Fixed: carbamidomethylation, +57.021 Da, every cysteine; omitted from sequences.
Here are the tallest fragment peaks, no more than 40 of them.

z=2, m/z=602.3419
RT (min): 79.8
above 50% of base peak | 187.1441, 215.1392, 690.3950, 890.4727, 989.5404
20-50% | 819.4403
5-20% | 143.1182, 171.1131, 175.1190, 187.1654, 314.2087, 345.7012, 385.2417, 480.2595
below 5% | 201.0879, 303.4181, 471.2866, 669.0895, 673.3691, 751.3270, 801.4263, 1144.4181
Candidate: TLVAEPIAFSR (prob. 99%)
Molecular formula: C55H90N14O16
Intensity explained: 96%
Bonds covered: 6 of 10
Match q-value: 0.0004
Organism: Hypsibius exemplaris
Precursor neutral mass: 1202.669 Da
Fragment ions:
- 143.1182: int. VA-CO
- 171.1131: int. VA
- 175.1190: y(1)
- 187.1441: a(2)
- 201.0879: int. AE
- 215.1392: b(2)
- 314.2087: b(3)
- 345.7012: y(6)^2
- 385.2417: b(4)
- 480.2595: y(4)
- 673.3691: y(6)-NH3
- 690.3950: y(6)
- 801.4263: y(7)-H2O
- 819.4403: y(7)
- 890.4727: y(8)
- 989.5404: y(9)

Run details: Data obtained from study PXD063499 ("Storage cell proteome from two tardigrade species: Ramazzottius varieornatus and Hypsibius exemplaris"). Organisms in this study: Ramazzottius varieornatus and Hypsibius exemplaris. Experimental condition: material: storage cells; treatment: starved 48 h. The proteins had been digested by trypsin. Mass spectrometer Orbitrap Exploris 480, fragmentation HCD.